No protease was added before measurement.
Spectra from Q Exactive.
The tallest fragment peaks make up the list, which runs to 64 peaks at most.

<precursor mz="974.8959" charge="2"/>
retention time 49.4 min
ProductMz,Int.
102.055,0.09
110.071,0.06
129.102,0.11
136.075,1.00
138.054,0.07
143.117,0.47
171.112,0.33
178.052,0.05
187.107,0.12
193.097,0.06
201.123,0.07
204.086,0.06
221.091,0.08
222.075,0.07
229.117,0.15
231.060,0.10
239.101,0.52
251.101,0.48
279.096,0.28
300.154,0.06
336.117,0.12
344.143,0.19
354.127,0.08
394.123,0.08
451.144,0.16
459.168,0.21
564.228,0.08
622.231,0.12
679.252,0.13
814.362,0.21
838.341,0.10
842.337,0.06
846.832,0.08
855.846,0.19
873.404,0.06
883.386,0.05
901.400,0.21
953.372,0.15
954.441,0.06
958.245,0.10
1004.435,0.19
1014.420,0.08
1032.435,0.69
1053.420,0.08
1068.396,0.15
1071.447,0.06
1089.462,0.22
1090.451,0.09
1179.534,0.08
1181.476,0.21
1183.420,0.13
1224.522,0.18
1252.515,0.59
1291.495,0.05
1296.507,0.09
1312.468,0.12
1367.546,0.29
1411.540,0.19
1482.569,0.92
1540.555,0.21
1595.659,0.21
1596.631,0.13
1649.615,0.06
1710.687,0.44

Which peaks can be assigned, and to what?
102.06: immonium E | 136.08: immonium Y | 143.12: a2 | 171.11: b2 | 201.12: internal-DL-28 | 221.09: y2-18 | 229.12: internal-DL | 231.06: internal-DD | 239.10: y2 | 251.10: internal-YD-28 | 279.10: internal-YD | 300.15: b3 | 336.12: y3-18 | 344.14: internal-DDL | 354.13: y3 | 394.12: internal-YDD | 451.14: internal-GYDD | 459.17: internal-DDLD | 564.23: y5-18 | 679.25: y6-18 | 814.36: b7 | 846.83: b15-18^2 | 855.85: b15^2 | 873.40: a8 | 883.39: b8-18 | 901.40: b8 | 1004.44: a9 | 1014.42: b9-18 | 1032.44: b9 | 1071.45: b10-18 | 1089.46: b10 | 1224.52: a11 | 1252.52: b11 | 1367.55: b12 | 1482.57: b13 | 1595.66: b14 | 1649.62: y14 | 1710.69: b15

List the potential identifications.
GLEDDQRSMGYDDLDYG
Confidence in the match: 99%

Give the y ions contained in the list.
y2, y3 and y14.

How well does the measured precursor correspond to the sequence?
The expected m/z is 974.8969, making the error -1.0 ppm.

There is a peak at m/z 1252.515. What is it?
That peak, m/z 1252.515, is b11: the first 11 residues (GLEDDQRSMGY), charge 1+.